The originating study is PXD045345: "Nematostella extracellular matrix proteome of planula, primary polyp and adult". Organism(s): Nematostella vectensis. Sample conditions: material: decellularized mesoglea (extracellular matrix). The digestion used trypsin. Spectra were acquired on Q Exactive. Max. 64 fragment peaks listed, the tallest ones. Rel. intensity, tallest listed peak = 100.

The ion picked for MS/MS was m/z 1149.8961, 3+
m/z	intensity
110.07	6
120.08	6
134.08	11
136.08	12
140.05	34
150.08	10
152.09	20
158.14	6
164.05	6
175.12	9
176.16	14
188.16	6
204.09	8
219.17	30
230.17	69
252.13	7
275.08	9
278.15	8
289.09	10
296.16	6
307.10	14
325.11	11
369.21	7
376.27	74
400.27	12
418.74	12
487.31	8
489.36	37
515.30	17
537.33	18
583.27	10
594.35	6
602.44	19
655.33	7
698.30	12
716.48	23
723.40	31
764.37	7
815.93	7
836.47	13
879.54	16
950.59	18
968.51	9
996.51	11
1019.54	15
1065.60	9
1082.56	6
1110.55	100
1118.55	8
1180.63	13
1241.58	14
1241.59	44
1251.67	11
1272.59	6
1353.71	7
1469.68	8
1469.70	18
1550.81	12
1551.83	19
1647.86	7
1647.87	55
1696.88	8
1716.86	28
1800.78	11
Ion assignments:
* 376.27 = y1 +K(tmt)
* 489.36 = y2 +I
* 602.44 = y3 +L
* 716.48 = y4 +N
* 879.54 = y5 +Y
* 950.59 = y6 +A
* 1065.60 = y7 +D
* 1180.63 = y8 +D
* 1251.67 = y9 +A
* 1550.81 = y12 +PTT
* 1647.87 = y13 +P
* 400.27 = b2 +(tmt)-GL
* 537.33 = b3 +H
* 594.35 = b4 +G
* 723.40 = b5 +E
* 836.47 = b6 +L
* 418.74 = b6++
* 996.51 = b7 +C(cam)
* 1110.55 = b8 +N
* 1241.59 = b9 +M
* 1469.70 = b11 +ID
* 1800.78 = b14 +GC(cam)N
* 815.93 = y13-NH3++
* 968.51 = a7
* 1082.56 = a8
* 275.08 = int(C(cam)N)
* 278.15 = int(PPT-H2O)
* 296.16 = int(PPT)
* 583.27 = int(PPTTAD)
* 110.07 = imm(H)
* 136.08 = imm(Y)
* 230.17 = intact tag
Potential peptides:
#1 (tmt)-GLHGELC(cam)NMIDGC(cam)NPPTTADDAYNLIK(tmt) (confidence 0.99)
Modifications: a TMT 6/10/11-plex tag on the N-terminus, carbamidomethylation on C7, carbamidomethylation on C13 and a TMT 6/10/11-plex tag on K27
Molecular formula: C141[13C]8H237N37[15N]2O48S3
Mass error: -0.3 ppm
Explained intensity: 65%
Cleavages seen: 20 of 26
Source protein: NodB homology domain-containing protein (NEMVEDRAFT_v1g140878, A7T0W4)
Species: Nematostella vectensis
Order taken from the database: G1-L2, I10-D11, G12-N14, P16-T18